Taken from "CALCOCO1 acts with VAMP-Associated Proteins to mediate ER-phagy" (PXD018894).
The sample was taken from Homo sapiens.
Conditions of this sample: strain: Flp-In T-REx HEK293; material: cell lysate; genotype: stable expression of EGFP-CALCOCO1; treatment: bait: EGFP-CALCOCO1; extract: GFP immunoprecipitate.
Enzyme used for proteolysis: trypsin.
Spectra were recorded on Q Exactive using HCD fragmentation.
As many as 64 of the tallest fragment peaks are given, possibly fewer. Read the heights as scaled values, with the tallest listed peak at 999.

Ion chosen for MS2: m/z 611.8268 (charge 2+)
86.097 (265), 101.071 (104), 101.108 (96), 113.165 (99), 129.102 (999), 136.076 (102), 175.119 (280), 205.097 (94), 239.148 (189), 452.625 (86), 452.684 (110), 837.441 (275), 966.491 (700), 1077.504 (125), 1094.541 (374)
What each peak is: y_1 +R (175.119), y_7 (837.441), y_8 +E (966.491), y_9 +Q (1094.541), y_9-17 (1077.504), b_2-18 (239.148), a_1 (101.108), immonium L/I (86.097), immonium Q (101.071)
Assignment: KQESTVM[+31.9898]VLR (35%); another sequence or form (65%)